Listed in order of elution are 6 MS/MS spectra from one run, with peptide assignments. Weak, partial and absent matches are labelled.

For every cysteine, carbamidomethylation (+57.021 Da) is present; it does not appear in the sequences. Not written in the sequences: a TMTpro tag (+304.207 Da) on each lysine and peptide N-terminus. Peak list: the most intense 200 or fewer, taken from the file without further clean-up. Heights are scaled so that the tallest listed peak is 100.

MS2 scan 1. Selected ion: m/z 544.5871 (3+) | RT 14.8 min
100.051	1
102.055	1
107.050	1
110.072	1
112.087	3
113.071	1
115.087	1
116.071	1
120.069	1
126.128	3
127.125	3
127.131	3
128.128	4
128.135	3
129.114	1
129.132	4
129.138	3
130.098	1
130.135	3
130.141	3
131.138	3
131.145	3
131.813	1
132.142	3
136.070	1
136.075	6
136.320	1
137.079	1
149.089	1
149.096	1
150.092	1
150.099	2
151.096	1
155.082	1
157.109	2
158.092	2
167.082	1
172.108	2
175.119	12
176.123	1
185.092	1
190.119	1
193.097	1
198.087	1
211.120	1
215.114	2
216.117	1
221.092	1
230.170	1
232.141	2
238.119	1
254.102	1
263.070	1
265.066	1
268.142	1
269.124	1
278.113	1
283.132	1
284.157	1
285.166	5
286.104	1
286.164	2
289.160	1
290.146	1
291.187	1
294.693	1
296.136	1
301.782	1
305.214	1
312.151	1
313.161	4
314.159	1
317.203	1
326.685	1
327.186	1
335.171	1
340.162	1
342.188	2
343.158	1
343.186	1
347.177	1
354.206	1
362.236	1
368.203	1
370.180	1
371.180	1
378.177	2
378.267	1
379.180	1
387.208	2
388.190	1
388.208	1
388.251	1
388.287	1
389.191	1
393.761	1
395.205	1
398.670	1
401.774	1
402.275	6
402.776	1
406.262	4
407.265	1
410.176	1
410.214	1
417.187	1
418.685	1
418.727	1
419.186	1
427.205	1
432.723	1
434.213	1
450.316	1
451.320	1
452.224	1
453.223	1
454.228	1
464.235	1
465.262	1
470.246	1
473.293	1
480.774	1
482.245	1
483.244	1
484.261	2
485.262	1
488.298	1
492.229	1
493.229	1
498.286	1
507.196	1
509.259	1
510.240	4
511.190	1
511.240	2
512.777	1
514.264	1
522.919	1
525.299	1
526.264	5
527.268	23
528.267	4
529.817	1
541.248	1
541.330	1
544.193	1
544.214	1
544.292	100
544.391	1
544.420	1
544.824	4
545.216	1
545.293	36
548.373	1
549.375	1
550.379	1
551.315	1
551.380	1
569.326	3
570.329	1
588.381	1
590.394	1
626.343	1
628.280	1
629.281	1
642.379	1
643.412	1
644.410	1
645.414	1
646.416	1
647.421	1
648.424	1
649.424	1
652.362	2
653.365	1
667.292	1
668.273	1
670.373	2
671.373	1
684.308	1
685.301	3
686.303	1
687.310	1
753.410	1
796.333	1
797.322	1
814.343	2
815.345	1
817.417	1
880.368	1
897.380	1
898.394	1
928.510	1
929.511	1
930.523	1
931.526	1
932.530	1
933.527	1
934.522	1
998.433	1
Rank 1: TYTM(+15.99)EGSNHDR selected as M+1
Confidence in the match: 0.99
Other contenders: none
Mods: oxidation on M4
Share of listed intensity explained: 26%
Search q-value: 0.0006
Marked peaks:
175.119  y1
290.146  y2
427.205  y3
541.248  y4
628.280  y5
685.301  y6
343.158  y6++
814.343  y7
406.262  b1
569.326  b2
670.373  b3
157.109  y1-H2O
158.092  y1-NH3
410.176  y3-NH3
667.292  y6-H2O
668.273  y6-NH3
796.333  y7-H2O
797.322  y7-NH3
398.670  y7-H2O++
897.380  y8-CH4SO
998.433  y9-CH4SO
551.315  b2-H2O
652.362  b3-H2O
753.410  b4-CH4SO
378.267  a1
541.330  a2
642.379  a3
522.919  precursor-CH4SO+++
102.055  imm(E)
110.072  imm(H)
112.087  imm(R-NH3)
129.114  imm(R)
136.075  imm(Y)
305.214  whole tag
126.128  reporter
127.125  reporter
127.131  reporter
128.128  reporter
128.135  reporter
129.132  reporter
129.138  reporter
130.135  reporter
130.141  reporter
131.138  reporter
131.145  reporter
132.142  reporter
137.079  imm(Y) isotope
176.123  y1 isotope
407.265  b1 isotope
570.329  b2 isotope
629.281  y5 isotope
653.365  b3-H2O isotope
671.373  b3 isotope
686.303  y6 isotope
687.310  y6 2nd isotope
815.345  y7 isotope

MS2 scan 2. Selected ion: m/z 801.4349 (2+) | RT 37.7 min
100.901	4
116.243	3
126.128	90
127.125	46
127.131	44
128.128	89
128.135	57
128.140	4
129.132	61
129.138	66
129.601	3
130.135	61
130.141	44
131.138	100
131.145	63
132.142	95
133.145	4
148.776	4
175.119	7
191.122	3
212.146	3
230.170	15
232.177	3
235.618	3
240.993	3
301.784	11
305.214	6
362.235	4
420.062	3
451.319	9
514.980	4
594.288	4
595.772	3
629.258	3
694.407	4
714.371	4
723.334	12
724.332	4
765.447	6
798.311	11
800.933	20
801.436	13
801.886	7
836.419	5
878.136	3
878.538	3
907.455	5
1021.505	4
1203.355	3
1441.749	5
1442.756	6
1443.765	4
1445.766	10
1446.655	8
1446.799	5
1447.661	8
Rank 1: CEEIANEK selected as M+1
Confidence in the match: 0.99
Other contenders: none
Mods: only the fixed ones
Share of listed intensity explained: 86%
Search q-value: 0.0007
Marked peaks:
451.319  y1
694.407  y3
765.447  y4
878.538  y5
594.288  b2
723.334  b3
836.419  b4
907.455  b5
1021.505  b6
800.933  precursor++
305.214  whole tag
126.128  reporter
127.125  reporter
127.131  reporter
128.128  reporter
128.135  reporter
128.140  reporter
129.132  reporter
129.138  reporter
130.135  reporter
130.141  reporter
131.138  reporter
131.145  reporter
132.142  reporter
133.145  reporter
724.332  b3 isotope
801.436  precursor++ isotope

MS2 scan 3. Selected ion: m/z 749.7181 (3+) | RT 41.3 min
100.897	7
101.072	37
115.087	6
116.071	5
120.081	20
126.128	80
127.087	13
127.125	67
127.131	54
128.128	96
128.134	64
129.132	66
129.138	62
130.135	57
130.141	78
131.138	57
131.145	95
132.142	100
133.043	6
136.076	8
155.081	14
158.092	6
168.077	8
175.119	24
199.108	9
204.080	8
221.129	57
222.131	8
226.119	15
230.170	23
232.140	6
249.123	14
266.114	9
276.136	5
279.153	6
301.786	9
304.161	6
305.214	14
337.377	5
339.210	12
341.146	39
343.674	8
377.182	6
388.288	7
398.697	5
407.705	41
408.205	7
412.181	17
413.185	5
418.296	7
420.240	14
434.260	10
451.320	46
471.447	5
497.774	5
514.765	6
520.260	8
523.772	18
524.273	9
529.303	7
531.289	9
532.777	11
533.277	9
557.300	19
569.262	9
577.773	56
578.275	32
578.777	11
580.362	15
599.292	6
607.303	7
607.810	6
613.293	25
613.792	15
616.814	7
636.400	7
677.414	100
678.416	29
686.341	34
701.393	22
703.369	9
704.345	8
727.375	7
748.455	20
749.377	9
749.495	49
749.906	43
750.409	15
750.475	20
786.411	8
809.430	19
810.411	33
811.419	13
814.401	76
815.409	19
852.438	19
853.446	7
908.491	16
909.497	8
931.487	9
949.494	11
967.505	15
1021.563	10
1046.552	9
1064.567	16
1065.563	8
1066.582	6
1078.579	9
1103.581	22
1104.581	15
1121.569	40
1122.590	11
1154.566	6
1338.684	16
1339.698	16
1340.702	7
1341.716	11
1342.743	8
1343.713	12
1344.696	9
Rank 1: DHEQPQDALCAPEK selected as M+1
Confidence in the match: 0.99
Other contenders: none
Mods: only the fixed ones
Share of listed intensity explained: 63%
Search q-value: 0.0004
Marked peaks:
451.320  y1
580.362  y2
677.414  y3
339.210  y3++
908.491  y5
1021.563  y6
420.240  b1
557.300  b2
279.153  b2++
686.341  b3
343.674  b3++
814.401  b4
407.705  b4++
520.260  b6++
577.773  b7++
613.293  b8++
398.697  b4-H2O++
569.262  b7-NH3++
529.303  a2
786.411  a4
341.146  int PQD
412.181  int PQDA
101.072  imm(Q)
133.043  imm(C(cam))
305.214  whole tag
126.128  reporter
127.125  reporter
127.131  reporter
128.128  reporter
128.134  reporter
129.132  reporter
129.138  reporter
130.135  reporter
130.141  reporter
131.138  reporter
131.145  reporter
132.142  reporter
408.205  b4++ isotope
413.185  int PQDA isotope
578.275  b7++ isotope
578.777  b7++ 2nd isotope
613.792  b8++ isotope
678.416  y3 isotope
815.409  b4 isotope
909.497  y5 isotope

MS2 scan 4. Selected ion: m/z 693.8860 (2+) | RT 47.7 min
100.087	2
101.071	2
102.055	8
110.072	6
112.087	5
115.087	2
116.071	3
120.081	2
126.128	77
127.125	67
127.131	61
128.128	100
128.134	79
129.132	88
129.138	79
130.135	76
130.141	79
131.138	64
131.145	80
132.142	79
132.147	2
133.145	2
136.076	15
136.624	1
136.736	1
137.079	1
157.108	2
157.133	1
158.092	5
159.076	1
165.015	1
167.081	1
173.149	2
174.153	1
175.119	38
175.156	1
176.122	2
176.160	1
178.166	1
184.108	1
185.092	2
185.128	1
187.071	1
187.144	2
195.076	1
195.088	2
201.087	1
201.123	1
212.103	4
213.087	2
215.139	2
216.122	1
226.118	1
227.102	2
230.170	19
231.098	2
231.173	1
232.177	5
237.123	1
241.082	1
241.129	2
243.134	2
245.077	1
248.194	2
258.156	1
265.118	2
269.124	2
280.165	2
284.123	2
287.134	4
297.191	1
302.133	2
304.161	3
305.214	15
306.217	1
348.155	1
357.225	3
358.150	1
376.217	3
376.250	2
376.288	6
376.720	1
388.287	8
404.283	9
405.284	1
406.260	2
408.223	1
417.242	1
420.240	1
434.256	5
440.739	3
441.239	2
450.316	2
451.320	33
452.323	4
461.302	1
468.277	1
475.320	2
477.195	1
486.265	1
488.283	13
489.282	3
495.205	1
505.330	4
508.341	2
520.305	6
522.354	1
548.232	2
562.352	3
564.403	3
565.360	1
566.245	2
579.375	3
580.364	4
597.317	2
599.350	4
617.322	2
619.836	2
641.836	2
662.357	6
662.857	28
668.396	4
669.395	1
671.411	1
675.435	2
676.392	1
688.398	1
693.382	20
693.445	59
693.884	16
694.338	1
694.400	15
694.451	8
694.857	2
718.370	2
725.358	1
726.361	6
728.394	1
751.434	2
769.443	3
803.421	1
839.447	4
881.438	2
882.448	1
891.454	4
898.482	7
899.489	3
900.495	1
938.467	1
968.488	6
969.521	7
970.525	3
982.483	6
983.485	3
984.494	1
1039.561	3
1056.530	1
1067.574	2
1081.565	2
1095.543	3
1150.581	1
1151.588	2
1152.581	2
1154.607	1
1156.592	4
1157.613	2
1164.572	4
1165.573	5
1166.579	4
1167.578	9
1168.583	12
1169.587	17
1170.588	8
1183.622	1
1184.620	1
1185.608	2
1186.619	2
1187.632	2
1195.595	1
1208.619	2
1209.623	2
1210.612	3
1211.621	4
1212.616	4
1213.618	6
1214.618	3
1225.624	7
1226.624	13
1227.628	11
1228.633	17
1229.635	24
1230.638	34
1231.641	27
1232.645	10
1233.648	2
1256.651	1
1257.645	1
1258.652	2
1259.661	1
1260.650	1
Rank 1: VTYTEAIER selected as M+1
Confidence in the match: 0.99
Other contenders: none
Mods: only the fixed ones
Share of listed intensity explained: 65%
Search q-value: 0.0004
Marked peaks:
175.119  y1
304.161  y2
417.242  y3
488.283  y4
617.322  y5
718.370  y6
881.438  y7
982.483  y8
404.283  b1
505.330  b2
668.396  b3
769.443  b4
898.482  b5
969.521  b6
157.108  y1-H2O
158.092  y1-NH3
287.134  y2-NH3
751.434  b4-H2O
376.288  a1
693.382  precursor++
284.123  int TEA-H2O
302.133  int TEA
495.205  int TYTE
102.055  imm(E)
112.087  imm(R-NH3)
136.076  imm(Y)
305.214  whole tag
126.128  reporter
127.125  reporter
127.131  reporter
128.128  reporter
128.134  reporter
129.132  reporter
129.138  reporter
130.135  reporter
130.141  reporter
131.138  reporter
131.145  reporter
132.142  reporter
132.147  reporter
133.145  reporter
137.079  imm(Y) isotope
176.122  y1 isotope
306.217  whole tag isotope
405.284  b1 isotope
489.282  y4 isotope
669.395  b3 isotope
693.884  precursor++ isotope
882.448  y7 isotope
899.489  b5 isotope
900.495  b5 2nd isotope
970.525  b6 isotope
983.485  y8 isotope
984.494  y8 2nd isotope

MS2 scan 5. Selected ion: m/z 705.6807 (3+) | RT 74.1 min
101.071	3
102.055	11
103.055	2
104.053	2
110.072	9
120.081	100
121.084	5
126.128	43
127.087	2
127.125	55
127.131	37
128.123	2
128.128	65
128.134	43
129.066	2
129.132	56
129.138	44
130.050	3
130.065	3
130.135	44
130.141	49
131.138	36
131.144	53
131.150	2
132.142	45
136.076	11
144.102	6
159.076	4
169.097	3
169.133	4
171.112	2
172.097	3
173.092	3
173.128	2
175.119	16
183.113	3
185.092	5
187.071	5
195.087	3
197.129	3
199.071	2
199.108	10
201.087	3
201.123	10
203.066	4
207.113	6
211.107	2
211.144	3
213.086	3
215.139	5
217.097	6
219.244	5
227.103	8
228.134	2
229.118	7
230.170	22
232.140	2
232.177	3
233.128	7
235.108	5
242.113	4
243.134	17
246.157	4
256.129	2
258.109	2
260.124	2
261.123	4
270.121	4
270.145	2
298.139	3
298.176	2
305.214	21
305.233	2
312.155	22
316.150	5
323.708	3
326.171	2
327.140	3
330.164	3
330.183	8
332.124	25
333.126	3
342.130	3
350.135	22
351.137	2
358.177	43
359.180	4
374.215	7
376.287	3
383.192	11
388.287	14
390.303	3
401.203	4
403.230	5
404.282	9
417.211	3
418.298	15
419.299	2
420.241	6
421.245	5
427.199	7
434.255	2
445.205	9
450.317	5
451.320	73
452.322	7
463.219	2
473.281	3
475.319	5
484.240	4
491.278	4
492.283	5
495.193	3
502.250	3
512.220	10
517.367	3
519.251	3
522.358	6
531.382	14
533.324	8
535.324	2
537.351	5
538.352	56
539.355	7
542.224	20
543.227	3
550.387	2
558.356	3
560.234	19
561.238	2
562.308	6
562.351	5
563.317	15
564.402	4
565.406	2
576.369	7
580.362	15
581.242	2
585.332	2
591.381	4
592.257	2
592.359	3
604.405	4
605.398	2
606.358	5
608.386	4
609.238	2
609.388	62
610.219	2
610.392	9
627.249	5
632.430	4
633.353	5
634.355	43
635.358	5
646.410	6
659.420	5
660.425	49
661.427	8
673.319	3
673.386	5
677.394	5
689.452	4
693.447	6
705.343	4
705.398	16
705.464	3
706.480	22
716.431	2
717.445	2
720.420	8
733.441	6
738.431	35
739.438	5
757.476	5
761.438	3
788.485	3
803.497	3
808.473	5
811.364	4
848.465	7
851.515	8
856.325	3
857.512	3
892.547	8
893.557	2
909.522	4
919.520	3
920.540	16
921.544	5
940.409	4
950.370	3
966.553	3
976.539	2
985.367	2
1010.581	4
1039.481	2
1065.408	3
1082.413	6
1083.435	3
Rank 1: LLEPYIPEDNN(+0.98)GQGHN
Confidence in the match: 0.60
Other contenders: none
Marked peaks:
270.121  y2
327.140  y3
512.220  y5
627.249  y6
856.325  y8
985.367  y9
1082.413  y10
418.298  b1
531.382  b2
660.425  b3
757.476  b4
920.540  b5
495.193  y5-NH3
610.219  y6-NH3
390.303  a1
632.430  a3
892.547  a5
101.071  imm(Q)
102.055  imm(E)
110.072  imm(H)
136.076  imm(Y)
305.214  whole tag
126.128  reporter
127.125  reporter
127.131  reporter
128.123  reporter
128.128  reporter
128.134  reporter
129.132  reporter
129.138  reporter
130.135  reporter
130.141  reporter
131.138  reporter
131.144  reporter
131.150  reporter
132.142  reporter
419.299  b1 isotope
661.427  b3 isotope
893.557  a5 isotope
921.544  b5 isotope

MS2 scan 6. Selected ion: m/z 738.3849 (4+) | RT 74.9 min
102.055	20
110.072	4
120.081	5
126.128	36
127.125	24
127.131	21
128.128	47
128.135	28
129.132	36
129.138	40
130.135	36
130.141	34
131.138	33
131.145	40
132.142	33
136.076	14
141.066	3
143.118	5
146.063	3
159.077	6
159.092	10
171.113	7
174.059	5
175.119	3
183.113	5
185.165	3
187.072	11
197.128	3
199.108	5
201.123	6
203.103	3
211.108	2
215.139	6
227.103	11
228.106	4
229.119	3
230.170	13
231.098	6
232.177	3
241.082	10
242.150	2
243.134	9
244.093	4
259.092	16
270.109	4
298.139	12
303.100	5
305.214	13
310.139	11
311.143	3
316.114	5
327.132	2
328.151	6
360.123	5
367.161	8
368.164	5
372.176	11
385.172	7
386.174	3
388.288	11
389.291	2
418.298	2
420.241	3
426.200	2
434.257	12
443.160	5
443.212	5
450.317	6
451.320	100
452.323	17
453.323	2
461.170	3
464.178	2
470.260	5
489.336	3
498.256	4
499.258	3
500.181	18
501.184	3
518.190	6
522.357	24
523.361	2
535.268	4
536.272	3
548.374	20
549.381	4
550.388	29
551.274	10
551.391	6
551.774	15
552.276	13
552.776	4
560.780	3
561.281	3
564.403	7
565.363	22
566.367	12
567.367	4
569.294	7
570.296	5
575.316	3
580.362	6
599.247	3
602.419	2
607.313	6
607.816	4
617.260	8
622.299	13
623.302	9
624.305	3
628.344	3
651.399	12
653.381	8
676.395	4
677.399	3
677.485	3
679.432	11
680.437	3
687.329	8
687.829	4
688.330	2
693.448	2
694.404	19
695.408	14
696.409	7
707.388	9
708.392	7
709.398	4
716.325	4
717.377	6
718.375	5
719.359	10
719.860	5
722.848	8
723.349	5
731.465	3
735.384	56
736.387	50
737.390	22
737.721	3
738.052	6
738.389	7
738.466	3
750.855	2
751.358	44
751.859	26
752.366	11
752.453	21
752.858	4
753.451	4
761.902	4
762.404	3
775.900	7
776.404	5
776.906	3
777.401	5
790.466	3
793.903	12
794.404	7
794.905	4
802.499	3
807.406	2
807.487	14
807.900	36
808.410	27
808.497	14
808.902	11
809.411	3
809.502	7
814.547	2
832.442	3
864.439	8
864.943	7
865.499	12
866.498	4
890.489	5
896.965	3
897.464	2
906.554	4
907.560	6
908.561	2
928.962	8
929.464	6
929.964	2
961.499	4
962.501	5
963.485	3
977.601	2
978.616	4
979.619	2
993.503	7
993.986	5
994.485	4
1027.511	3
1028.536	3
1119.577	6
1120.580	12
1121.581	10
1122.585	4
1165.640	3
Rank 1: EPM(+15.99)VIGHECAGIIEEVGEEVK selected as M+1
Confidence in the match: 0.99
Other contenders: none
Mods: oxidation on M3
Share of listed intensity explained: 44%
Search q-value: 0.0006
Marked peaks:
451.320  y1
550.388  y2
679.432  y3
865.499  y5
434.257  b1
890.489  b5
607.313  b8++
687.329  b9++
722.848  b10++
751.358  b11++
807.900  b12++
864.439  b13++
928.962  b14++
790.466  y4-H2O
242.150  int AGI
316.114  int GEE
372.176  int IEE
102.055  imm(E)
110.072  imm(H)
305.214  whole tag
126.128  reporter
127.125  reporter
127.131  reporter
128.128  reporter
128.135  reporter
129.132  reporter
129.138  reporter
130.135  reporter
130.141  reporter
131.138  reporter
131.145  reporter
132.142  reporter
452.323  y1 isotope
453.323  y1 2nd isotope
551.391  y2 isotope
607.816  b8++ isotope
680.437  y3 isotope
687.829  b9++ isotope
688.330  b9++ 2nd isotope
723.349  b10++ isotope
751.859  b11++ isotope
752.366  b11++ 2nd isotope
864.943  b13++ isotope
866.498  y5 isotope
929.464  b14++ isotope
929.964  b14++ 2nd isotope

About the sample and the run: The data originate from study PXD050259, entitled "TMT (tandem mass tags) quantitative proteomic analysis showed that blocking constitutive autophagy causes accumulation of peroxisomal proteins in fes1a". Source organism: Arabidopsis thaliana. The sample: material: seedlings; medium: MS solid medium. Enzyme: trypsin. Mass spectrometer Q Exactive HF, fragmentation HCD.